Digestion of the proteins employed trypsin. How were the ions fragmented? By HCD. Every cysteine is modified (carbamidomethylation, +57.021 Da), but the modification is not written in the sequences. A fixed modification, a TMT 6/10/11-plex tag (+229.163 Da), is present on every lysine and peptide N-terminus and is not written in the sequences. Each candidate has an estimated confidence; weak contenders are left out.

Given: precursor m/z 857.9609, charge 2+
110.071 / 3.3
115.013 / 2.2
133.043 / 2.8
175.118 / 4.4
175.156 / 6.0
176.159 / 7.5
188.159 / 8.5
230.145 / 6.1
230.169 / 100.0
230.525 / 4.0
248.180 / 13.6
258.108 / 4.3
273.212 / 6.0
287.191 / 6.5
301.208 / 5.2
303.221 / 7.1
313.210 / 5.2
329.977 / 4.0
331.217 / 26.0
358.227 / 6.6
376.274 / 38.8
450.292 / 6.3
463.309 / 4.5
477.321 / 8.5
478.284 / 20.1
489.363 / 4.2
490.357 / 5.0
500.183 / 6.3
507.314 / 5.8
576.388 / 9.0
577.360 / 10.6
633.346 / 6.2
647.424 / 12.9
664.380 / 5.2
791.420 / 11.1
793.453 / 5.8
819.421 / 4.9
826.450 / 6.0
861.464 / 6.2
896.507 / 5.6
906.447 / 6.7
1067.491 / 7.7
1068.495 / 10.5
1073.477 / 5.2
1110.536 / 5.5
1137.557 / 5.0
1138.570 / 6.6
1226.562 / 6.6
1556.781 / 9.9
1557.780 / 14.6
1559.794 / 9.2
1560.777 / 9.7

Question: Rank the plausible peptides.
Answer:
* AGSTSWSGFQTK, probability 99%

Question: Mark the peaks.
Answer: whole tag 230.169 | y(1) 376.274 | a(6) 791.420 | y(2) 477.321 | b(7) 906.447 | b(2) 358.227 | a(1) 273.212 | y(6) 896.507 | b(9) 1110.536 | b(1) 301.208 | b(6) 819.421

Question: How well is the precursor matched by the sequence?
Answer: Calculation gives m/z 857.9619, hence an error of -1.1 ppm.

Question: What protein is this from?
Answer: RNA-binding protein 28 (Rbm28, Q8CGC6, Mus musculus), residues 632 to 643.

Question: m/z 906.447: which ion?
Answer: Peak m/z 906.447 -> b(7): the first 7 residues (AGSTSWS), charge 1+.